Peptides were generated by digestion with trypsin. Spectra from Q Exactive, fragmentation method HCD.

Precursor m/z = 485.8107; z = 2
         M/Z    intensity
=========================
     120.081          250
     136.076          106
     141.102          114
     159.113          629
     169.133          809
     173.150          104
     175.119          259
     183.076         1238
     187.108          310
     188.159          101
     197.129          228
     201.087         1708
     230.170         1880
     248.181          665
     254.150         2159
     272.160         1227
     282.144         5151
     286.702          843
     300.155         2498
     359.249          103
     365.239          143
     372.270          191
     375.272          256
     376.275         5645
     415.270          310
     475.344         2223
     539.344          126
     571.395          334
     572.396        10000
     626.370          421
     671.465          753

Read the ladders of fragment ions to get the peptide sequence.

For the precursor at m/z 485.8107 in charge state 2+, the neutral mass is 969.607 Da.

The y ions, taken from the C-terminus, build up from water plus a proton (19.018):
y1 376.275: +357.257 = K(+229.16)
y2 475.344: +99.069 = V
y3 572.396: +97.052 = P
y4 671.465: +99.069 = V
Spacing between the final y ion and MH+: 299.15 = maybe L/I + W; order not shown

Beginning at a proton (1.007), read the b ions from the N-terminus:
b2 201.087: +200.080 = maybe A + E; order not shown
b3 300.155: +99.068 = V

These singly charged ions give only part of the sequence: [gap 200.080]VVPVK(tmt).

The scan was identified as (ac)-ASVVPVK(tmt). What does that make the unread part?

- (ac)-AS: calculated 200.080, observed 200.080
Total: 969.606 Da calculated, 969.607 Da from the precursor.

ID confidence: near certain, 99%
Peak labels:
internal-SV-CO	159.113
internal-VP-CO	169.133
b2-H2O	183.076
internal-SV	187.108
internal-VP	197.129
b2	201.087
cleaved tag	230.170
a3	272.160
b3-H2O	282.144
b3	300.155
y1-NH3	359.249
y1	376.275
y2	475.344
y3	572.396
y4	671.465